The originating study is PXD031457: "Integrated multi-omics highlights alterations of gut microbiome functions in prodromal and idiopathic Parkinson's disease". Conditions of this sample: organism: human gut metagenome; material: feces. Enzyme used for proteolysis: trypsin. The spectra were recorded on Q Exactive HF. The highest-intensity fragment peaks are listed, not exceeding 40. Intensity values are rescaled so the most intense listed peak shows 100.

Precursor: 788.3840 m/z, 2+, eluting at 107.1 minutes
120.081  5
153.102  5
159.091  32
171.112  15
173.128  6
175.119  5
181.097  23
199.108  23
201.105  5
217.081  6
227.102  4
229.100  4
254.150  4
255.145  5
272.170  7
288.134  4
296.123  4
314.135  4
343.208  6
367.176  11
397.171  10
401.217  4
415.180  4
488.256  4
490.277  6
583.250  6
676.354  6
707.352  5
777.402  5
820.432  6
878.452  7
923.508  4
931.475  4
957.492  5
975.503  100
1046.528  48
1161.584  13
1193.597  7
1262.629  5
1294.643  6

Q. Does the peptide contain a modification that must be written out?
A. No, there is none to report.

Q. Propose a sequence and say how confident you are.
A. TDPTWPTTWFAPR
Conf.: 0.99
Other candidates: n/a

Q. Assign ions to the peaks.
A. 975.50 is y8, 159.09 is imm. W, 181.10 is PT-H2O internal, 199.11 is PT internal, 171.11 is PT-CO internal, 1161.58 is y9, 397.17 is b4-H2O, 272.17 is y2, 878.45 is y7, 676.35 is y5, 217.08 is b2, 490.28 is y4, 343.21 is y3, 583.25 is b5-H2O, 1262.63 is y10, 777.40 is y6, 120.08 is imm. F, 175.12 is y1, 957.49 is y8-H2O, 255.15 is y2-NH3, 488.26 is y8²⁺, 288.13 is TW internal, 415.18 is b4, 296.12 is b3-H2O, 314.14 is b3

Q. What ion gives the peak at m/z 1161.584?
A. m/z 1161.584 is labelled y9, which refers to the last 9 residues (WPTTWFAPR), charge 1+.

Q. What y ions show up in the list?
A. y1, y2, y3, y4, y5, y6, y7, y8, y9 and y10.